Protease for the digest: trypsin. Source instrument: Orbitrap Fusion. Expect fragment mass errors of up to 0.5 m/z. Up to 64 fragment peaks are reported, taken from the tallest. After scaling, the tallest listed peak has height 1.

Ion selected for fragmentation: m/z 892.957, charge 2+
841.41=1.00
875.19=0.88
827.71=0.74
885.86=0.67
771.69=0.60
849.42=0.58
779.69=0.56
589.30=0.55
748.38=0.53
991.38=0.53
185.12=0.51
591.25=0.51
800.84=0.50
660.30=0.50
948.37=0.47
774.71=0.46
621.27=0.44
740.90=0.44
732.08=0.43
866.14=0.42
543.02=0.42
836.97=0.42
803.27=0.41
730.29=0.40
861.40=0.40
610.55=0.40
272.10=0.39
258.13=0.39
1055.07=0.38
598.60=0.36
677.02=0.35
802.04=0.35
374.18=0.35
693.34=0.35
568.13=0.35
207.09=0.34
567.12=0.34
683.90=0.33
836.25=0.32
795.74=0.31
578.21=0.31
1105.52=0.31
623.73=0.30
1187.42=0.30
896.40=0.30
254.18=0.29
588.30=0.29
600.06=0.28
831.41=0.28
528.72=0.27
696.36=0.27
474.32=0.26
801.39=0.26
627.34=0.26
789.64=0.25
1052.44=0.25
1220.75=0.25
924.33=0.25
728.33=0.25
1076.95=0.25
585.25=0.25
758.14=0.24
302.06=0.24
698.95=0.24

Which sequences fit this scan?
1. IASFFDDKIKENTEK (prob. 0.99)

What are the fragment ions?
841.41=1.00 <?>
875.19=0.88 <?>
827.71=0.74 <?>
885.86=0.67 <?>
771.69=0.60 <?>
849.42=0.58 <?>
779.69=0.56 <?>
589.30=0.55 <?>
748.38=0.53 <y6>
991.38=0.53 <?>
185.12=0.51 <b2>
591.25=0.51 <?>
800.84=0.50 <y13^2>
660.30=0.50 <?>
948.37=0.47 <?>
774.71=0.46 <?>
621.27=0.44 <?>
740.90=0.44 <?>
732.08=0.43 <?>
866.14=0.42 <?>
543.02=0.42 <?>
836.97=0.42 <?>
803.27=0.41 <?>
730.29=0.40 <?>
861.40=0.40 <y7>
610.55=0.40 <y10^2>
272.10=0.39 <b3>
258.13=0.39 <?>
1055.07=0.38 <?>
598.60=0.36 <?>
677.02=0.35 <?>
802.04=0.35 <?>
374.18=0.35 <?>
693.34=0.35 <?>
568.13=0.35 <?>
207.09=0.34 <?>
567.12=0.34 <?>
683.90=0.33 <y11^2>
836.25=0.32 <?>
795.74=0.31 <?>
578.21=0.31 <?>
1105.52=0.31 <?>
623.73=0.30 <?>
1187.42=0.30 <?>
896.40=0.30 <a8>
254.18=0.29 <b3-H2O>
588.30=0.29 <?>
600.06=0.28 <?>
831.41=0.28 <?>
528.72=0.27 <?>
696.36=0.27 <?>
474.32=0.26 <y4-NH3>
801.39=0.26 <?>
627.34=0.26 <?>
789.64=0.25 <?>
1052.44=0.25 <?>
1220.75=0.25 <?>
924.33=0.25 <b8>
728.33=0.25 <?>
1076.95=0.25 <?>
585.25=0.25 <?>
758.14=0.24 <?>
302.06=0.24 <?>
698.95=0.24 <?>

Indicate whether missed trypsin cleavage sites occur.
Count: 2. Location: after K8 and K10.

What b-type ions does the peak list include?
b2, b3 and b8.